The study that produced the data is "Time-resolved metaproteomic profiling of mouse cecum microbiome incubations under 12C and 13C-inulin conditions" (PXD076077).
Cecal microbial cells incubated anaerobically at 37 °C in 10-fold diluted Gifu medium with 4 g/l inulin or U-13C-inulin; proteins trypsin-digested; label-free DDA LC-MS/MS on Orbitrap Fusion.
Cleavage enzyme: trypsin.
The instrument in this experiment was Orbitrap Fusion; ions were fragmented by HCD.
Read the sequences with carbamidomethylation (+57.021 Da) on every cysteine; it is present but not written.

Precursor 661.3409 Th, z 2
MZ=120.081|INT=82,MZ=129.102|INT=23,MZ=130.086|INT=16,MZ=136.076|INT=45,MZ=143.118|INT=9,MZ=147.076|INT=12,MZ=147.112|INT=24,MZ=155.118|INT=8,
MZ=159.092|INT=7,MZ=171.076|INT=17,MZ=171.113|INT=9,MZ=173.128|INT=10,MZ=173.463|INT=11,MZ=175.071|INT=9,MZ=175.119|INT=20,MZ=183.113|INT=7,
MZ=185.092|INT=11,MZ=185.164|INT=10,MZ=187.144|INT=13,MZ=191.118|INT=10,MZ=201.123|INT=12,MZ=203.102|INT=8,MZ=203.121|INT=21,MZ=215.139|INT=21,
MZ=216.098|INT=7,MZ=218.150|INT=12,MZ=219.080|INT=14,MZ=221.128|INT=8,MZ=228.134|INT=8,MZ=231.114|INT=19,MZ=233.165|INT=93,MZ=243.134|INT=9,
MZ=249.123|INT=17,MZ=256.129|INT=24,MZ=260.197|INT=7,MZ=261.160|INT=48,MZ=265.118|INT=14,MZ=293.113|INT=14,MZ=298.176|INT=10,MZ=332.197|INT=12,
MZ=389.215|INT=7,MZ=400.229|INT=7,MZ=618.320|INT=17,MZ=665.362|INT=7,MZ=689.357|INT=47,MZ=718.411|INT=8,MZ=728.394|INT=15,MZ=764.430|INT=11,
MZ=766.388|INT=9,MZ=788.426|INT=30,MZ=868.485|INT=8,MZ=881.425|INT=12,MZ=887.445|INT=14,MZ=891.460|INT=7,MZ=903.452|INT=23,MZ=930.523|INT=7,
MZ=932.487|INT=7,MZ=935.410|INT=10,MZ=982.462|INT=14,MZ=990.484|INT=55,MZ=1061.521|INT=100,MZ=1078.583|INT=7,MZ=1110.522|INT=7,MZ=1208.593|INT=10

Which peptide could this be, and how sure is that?
LFASDVANEVTR - 99%

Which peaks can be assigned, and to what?
immonium F	120.08
int(VA-CO)	143.12
int(VA)	171.11
int(VT-CO)	173.13
y1	175.12
int(VT-H2O)	183.11
int(VT)	201.12
a2	233.17
b2	261.16
b3	332.20
y5	618.32
y6	689.36
y7	788.43
y8	903.45
y9	990.48
y10	1061.52
y11	1208.59

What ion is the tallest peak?
The peak at m/z 1061.521 is y10: the last 10 residues (ASDVANEVTR), charge 1+.

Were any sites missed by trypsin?
No missed cleavages.